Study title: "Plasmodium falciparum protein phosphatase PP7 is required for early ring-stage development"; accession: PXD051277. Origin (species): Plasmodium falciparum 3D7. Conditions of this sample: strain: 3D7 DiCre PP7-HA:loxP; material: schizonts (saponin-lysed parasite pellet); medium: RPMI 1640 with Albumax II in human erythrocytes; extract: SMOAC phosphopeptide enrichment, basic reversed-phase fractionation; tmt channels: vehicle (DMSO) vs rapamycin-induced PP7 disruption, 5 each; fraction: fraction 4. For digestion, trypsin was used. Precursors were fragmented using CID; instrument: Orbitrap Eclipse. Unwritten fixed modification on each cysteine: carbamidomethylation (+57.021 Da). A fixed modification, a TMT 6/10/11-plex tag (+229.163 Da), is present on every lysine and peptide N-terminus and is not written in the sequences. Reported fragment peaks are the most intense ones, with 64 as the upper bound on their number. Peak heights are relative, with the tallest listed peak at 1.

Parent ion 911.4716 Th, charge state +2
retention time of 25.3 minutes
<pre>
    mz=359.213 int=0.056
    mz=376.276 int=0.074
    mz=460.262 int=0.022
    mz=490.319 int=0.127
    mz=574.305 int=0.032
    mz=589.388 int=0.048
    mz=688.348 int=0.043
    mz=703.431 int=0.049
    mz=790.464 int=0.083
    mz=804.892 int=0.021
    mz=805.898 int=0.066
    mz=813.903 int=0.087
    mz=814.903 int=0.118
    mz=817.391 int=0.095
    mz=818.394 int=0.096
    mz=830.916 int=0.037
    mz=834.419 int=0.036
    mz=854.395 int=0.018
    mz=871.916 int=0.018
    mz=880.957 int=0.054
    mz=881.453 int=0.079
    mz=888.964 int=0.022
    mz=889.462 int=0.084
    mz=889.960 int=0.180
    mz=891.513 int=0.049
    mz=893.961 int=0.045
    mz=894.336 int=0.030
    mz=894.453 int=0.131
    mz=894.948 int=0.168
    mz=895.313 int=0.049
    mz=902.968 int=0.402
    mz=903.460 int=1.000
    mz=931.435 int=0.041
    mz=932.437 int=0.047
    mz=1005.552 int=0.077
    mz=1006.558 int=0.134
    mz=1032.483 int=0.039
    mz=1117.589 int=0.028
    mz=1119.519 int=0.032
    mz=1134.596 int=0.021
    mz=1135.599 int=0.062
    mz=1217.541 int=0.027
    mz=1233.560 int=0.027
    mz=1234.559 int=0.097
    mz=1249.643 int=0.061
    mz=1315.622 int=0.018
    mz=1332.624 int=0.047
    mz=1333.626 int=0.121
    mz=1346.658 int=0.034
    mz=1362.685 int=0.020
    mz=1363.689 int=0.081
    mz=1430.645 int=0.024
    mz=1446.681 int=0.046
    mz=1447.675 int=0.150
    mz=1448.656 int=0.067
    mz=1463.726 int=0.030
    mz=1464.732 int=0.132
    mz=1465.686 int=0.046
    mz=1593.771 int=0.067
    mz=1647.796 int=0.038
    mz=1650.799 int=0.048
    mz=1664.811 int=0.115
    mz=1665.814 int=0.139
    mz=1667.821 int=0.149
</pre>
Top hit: ETNNENTSNVNK 99%
Calculated mass: 1820.9270 Da
Intensity explained: 29%
Protein match: Uncharacterized protein PF3D7_1120000 (PF11_0207, Q8IIG7)
Organism: Plasmodium falciparum
Explained peaks: precursor-NH3++ at 902.97; y2 at 490.32; b5 iso1 at 818.39; b5 at 817.39; y5 at 790.46; y7 at 1005.55; y1 at 376.28; b1 at 359.21; y6 at 891.51; y4 at 703.43; y3 at 589.39; b10 at 1332.62; b6 iso1 at 932.44; b11 at 1446.68; b4 at 688.35; b6 at 931.44; b7 at 1032.48; b3 at 574.31; b8 at 1119.52; y11 at 1463.73; b9 at 1233.56; b2 at 460.26; y8 at 1134.60; y10 at 1362.69